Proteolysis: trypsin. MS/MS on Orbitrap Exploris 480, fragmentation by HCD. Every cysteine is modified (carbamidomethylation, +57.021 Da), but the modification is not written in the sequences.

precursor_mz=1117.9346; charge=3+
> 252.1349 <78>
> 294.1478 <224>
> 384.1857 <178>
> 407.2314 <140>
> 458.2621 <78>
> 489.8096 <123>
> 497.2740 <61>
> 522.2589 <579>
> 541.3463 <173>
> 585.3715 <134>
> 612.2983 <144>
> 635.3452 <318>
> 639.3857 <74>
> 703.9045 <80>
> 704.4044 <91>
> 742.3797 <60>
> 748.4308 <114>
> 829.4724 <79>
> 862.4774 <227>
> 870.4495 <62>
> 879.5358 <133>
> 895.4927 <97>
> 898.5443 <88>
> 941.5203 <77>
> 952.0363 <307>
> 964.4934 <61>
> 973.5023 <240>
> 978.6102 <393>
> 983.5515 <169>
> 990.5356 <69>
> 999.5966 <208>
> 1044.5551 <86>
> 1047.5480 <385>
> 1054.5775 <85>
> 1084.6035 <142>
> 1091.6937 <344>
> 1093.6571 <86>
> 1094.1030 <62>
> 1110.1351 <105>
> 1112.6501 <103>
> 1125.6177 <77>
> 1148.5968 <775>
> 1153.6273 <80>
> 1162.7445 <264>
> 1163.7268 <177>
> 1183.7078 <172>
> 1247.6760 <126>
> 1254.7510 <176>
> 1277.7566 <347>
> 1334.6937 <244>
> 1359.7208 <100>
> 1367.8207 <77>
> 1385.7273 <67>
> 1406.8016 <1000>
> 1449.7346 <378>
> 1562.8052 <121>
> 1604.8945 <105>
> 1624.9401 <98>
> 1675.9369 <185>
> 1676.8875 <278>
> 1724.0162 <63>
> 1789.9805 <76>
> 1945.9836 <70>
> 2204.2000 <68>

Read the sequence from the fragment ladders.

Precursor neutral mass is 3350.782 Da (m/z 1117.9346, charge state 3+).

y ions: C-terminus first, starting mass water plus a proton (19.018):
y2 294.1478: +275.1300 = maybe F + Q, or K + M(+15.99); order not shown
y3 407.2314: +113.0836 = L/I
y4 522.2589: +115.0275 = D
y5 635.3452: +113.0863 = L/I
y6 748.4308: +113.0856 = L/I
y7 862.4774: +114.0466 = N
y8 990.5356: +128.0582 = Q
y9 1047.5480: +57.0124 = G
y10 1148.5968: +101.0488 = T
y11 1247.6760: +99.0792 = V
y12 1334.6937: +87.0177 = S
y13 1449.7346: +115.0409 = D
y14 1562.8052: +113.0706 = L/I
y 1945.9836: +383.1784 = a gap of unknown composition
Step from the final y ion to the whole peptide (MH+): 1405.81 = a gap of unknown composition

b ions in order from the N-terminus, measured from a proton (1.007):
b 541.3463: +540.3390 = a gap of unknown composition
b 879.5358: +338.1895 = a gap of unknown composition
b 978.6102: +99.0744 = V
b 1091.6937: +113.0835 = L/I
b 1162.7445: +71.0508 = A
b 1277.7566: +115.0121 = D
b 1406.8016: +129.0450 = E
b 1604.8945: +198.0929 = maybe P + T; order not shown
b 1675.9369: +71.0424 = A
b 1789.9805: +114.0436 = N
b 2204.2000: +414.2195 = a gap of unknown composition

Combined: [540.3390][338.1895]VLADE[198.0929]ANLDSVTGQNLLDL[275.1300]. These steps give only the mass of each gap. L stands for leucine or isoleucine, which have the same mass.

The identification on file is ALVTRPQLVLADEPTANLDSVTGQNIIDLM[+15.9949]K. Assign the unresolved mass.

The gap of 540.3390 is ALVTR, calculated 540.338.
The gap of 338.1895 is PQL, calculated 338.195.
The gap of 198.0929 is PT, calculated 198.100.
The gap of 275.1300 is M[+15.9949]K, calculated 275.130.
Total: 3350.776 Da calculated, 3350.782 Da from the precursor.

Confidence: high
Ion assignments: b13 1406.8016, y10 1148.5968, y4 522.2589, b9 978.6102, y9 1047.5480, y13 1449.7346, b12 1277.7566, b10 1091.6937, y5 635.3452, b18²⁺ 952.0363, b11 1162.7445, y12 1334.6937, y18²⁺ 973.5023, y7 862.4774, y2 294.1478, b16 1675.9369, internal PTAN 384.1857, b5 541.3463, y9-CH4SO 983.5515, internal PTANLD 612.2983, y10-CH4SO 1084.6035, y3 407.2314, b8 879.5358, y11 1247.6760, b9²⁺ 489.8096, y14 1562.8052, y6 748.4308, b15 1604.8945, b17²⁺ 895.4927, b13²⁺+i 704.4044, b20-NH3²⁺ 1044.5551, b13²⁺ 703.9045, b16-H2O²⁺ 829.4724, y4-CH4SO 458.2621, b17 1789.9805, b12²⁺ 639.3857, y18 1945.9836, y8 990.5356, b21 2204.2000, y13-CH4SO 1385.7273, b21-NH3²⁺ 1094.1030, internal PTANL 497.2740, y18-H2O²⁺ 964.4934